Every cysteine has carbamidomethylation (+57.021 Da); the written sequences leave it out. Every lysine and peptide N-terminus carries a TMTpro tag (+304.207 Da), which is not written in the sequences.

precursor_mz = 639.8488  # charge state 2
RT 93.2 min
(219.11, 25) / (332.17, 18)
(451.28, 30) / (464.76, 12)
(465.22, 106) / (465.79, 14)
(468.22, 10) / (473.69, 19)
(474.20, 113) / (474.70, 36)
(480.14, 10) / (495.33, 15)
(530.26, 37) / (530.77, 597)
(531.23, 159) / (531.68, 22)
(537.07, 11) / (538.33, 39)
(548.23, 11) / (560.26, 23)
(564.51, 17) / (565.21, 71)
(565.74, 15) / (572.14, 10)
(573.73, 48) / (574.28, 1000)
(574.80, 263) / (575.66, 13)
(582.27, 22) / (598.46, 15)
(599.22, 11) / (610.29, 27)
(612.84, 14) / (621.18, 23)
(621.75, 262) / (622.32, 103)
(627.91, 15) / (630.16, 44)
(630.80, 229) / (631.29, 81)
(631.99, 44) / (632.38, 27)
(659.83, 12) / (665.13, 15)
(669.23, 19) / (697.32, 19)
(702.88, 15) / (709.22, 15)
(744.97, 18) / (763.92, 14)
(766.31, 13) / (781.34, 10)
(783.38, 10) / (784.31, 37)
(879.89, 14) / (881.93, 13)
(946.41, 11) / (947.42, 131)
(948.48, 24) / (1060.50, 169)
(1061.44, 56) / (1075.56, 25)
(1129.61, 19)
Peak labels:
ion	m/z
y2	219.11
b3	610.29
b5	784.31
b6	947.42
b7	1060.50
precursor-H2O++	630.80
b6 iso1	948.48
b7 iso1	1061.44
Shortlist:
1. YAASSYLSL (90%)
Calculated monoisotopic mass: 1277.6828 Da
Precursor error: +0.2 ppm
Bond coverage: 4 of 8
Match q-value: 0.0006
Termini: one end was not made by the enzyme
Order not shown by the fragments: Y1-A3, S8-L9

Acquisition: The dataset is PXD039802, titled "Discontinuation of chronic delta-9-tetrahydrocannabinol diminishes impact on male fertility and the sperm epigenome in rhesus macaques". Organism of origin: Macaca mulatta. Experimental condition: run type: fraction series; material: seminal fluid; mixed conditions: pre-THC, moderate THC, heavy THC and post-discontinuation samples plus pooled reference. The proteins had been digested by trypsin. Instrument | Orbitrap Fusion. Expect fragment mass errors of up to 0.5 m/z.